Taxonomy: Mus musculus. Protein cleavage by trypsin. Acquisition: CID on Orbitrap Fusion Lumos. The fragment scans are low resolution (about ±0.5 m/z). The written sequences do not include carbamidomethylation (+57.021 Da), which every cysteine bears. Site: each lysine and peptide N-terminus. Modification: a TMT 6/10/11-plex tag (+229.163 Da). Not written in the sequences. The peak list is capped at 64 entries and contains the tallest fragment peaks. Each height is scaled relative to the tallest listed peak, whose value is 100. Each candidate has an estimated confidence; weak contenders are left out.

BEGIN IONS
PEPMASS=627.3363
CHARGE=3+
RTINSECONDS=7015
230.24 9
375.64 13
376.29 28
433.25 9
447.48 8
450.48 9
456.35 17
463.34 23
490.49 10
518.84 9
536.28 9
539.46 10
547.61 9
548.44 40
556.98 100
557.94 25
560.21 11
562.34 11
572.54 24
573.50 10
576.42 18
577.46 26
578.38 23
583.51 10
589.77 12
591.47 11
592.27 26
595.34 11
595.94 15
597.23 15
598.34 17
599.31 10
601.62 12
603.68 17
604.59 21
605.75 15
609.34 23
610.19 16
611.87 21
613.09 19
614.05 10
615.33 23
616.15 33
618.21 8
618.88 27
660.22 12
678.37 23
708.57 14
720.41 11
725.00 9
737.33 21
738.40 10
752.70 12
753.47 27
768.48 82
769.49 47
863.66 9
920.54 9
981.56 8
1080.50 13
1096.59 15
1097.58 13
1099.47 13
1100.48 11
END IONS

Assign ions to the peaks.
556.98 is y7++ | 768.48 is b5 | 376.29 is y1 | 577.46 is y3 | 572.54 is b8++ | 463.34 is y2 | 737.33 is y4 | 456.35 is b2 | 720.41 is y4-NH3 | 738.40 is y4 isotope | 433.25 is b6++

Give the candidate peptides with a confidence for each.
ILPSQPDYCNSK
ID confidence: 0.99
Competing matches: none found

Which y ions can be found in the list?
y1, y2, y3, y4 and y7.

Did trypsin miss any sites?
No missed sites.

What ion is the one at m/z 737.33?
For m/z 737.33, the assignment is y4: the last 4 residues (CNSK), charge 1+.